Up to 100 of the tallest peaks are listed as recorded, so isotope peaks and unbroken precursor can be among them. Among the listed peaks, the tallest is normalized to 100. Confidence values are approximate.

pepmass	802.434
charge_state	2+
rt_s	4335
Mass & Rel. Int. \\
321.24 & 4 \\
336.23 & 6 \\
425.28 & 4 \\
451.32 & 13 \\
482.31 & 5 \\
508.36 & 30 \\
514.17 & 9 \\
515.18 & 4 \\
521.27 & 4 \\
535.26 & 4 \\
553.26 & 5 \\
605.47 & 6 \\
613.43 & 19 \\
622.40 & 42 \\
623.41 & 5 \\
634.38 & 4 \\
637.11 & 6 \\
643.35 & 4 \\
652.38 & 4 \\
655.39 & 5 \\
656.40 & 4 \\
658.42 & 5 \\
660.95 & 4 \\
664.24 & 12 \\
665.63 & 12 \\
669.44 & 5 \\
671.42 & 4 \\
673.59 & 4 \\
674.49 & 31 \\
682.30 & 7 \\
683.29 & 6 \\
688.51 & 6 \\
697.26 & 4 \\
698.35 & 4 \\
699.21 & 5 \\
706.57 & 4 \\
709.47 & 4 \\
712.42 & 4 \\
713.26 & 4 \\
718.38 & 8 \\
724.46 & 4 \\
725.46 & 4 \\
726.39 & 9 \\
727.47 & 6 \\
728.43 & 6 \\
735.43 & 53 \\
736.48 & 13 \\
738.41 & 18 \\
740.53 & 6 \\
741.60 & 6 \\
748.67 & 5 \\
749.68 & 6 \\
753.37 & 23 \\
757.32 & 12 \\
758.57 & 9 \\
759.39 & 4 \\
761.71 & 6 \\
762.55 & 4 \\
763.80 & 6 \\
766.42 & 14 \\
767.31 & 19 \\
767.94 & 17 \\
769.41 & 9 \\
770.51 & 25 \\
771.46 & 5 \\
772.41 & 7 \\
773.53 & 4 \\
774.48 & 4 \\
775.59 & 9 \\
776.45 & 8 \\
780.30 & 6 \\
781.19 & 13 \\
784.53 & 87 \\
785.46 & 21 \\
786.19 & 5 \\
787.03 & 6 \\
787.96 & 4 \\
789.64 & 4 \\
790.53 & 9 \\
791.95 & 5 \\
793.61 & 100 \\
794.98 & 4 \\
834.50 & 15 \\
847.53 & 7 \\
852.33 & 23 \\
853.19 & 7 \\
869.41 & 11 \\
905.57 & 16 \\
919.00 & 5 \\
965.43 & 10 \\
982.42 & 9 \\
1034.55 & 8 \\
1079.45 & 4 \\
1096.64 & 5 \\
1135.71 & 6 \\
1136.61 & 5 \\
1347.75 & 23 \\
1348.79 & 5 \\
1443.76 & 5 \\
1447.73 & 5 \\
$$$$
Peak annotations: 451.32 y1 +K(+304.21), 508.36 y2 +G, 622.40 y3 +N, 735.43 y4 +L, 834.50 y5 +V, 905.57 y6 +A, 1034.55 y7 +E, 1135.71 y8 +T, 1347.75 y10 +PD, 674.49 y10(2+), 738.41 y11(2+) +Q, 699.21 b6, 869.41 b8 +AV, 982.42 b9 +L, 1096.64 b10 +N, 718.38 y4-17, 336.23 b3-18, 553.26 b5-17, 682.30 b6-17, 753.37 b7-17, 852.33 b8-17, 965.43 b9-17, 1079.45 b10-17, 793.61 prec-18(2+), 623.41 y3+i, 736.48 y4+i, 853.19 b8-17+i, 1348.79 y10+i
Leading candidate: QQPDTEAVLNGK(+304.21) - 0.99
Modifications: a TMTpro tag on K12
Formula: C62[13C]7H115N17[15N]2O24
Monoisotopic mass: 1602.8538 Da
Share of listed intensity explained: 46%
Bond coverage: 10 of 11
Source protein: Methylosome subunit pICln (CLNS1A, P54105)
Residues: 19-30
Protein's organism: Homo sapiens
Observed mass: 1602.853 Da
Order not shown by the fragments: P3-D4

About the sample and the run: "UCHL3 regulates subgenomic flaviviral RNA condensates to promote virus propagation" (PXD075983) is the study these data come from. The sample was obtained from Homo sapiens. Experimental condition: strain: HEK293; material: streptavidin pulldown of cell lysate; extract: biotinylated proteins (BASU proximity labelling, streptavidin enrichment); mixed conditions: ZIKV sfRNA-BoxB or control RNA motif, Zika virus or mock infection. Digested with trypsin. The peptide ions were fragmented by CID; the mass spectrometer was Q Exactive HF. Low-resolution MS/MS; allow 0.5 m/z on fragment masses.